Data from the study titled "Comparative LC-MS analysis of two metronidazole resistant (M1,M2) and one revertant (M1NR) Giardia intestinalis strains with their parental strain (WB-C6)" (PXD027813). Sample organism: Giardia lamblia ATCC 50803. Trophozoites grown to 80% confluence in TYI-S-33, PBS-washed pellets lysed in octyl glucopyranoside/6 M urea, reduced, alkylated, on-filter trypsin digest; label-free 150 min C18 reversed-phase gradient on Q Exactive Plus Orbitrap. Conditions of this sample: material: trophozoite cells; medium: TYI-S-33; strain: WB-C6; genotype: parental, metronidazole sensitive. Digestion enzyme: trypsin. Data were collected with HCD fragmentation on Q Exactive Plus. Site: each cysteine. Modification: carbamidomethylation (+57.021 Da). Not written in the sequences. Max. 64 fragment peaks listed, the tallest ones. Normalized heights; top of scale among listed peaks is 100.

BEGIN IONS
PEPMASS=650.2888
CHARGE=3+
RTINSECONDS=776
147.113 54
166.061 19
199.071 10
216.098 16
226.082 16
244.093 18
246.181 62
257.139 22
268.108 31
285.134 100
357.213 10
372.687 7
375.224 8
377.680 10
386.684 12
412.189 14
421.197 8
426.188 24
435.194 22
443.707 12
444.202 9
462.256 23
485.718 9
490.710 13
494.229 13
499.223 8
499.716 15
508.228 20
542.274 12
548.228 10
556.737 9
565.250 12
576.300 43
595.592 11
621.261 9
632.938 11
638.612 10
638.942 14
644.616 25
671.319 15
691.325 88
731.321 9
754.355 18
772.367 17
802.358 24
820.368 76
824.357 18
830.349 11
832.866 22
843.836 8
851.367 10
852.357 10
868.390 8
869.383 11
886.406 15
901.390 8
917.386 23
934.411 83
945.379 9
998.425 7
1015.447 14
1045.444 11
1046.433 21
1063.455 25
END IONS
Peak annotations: 147.113: y1; 246.181: y2; 375.224: y3; 462.256: y4; 576.300: y5; 691.325: y6; 820.368: y7; 934.411: y8; 1063.455: y9; 832.866: y14^2; 901.390: y15^2; 285.134: b2; 542.274: b4; 671.319: b5; 772.367: b6; 386.684: b6^2; 886.406: b7; 443.707: b7^2; 1015.447: b8; 508.228: b8^2; 565.250: b9^2; 357.213: y3-H2O; 802.358: y7-H2O; 917.386: y8-NH3; 1045.444: y9-H2O; 1046.433: y9-NH3; 824.357: y14-NH3^2; 754.355: b6-H2O; 377.680: b6-H2O^2; 868.390: b7-H2O; 869.383: b7-NH3; 435.194: b7-NH3^2; 998.425: b8-NH3; 499.223: b8-H2O^2; 499.716: b8-NH3^2; 556.737: b9-NH3^2; 621.261: b10-NH3^2; 843.836: b14-NH3^2; 257.139: a2; 644.616: parent-NH3^3; 216.098: int(TN); 226.082: int(NE-H2O); 244.093: int(NE)
Candidate peptides:
1. FHKEETNENEDNSEVK - almost certain, 99%
Chemical formula: C80H121N23O34; Calculated monoisotopic mass: 1947.8446 Da; Backbone bonds with an ion: 14 of 15; From protein: Phosphoglycerate kinase (GL50803_0090872, A8BGV6); Residues: 124-139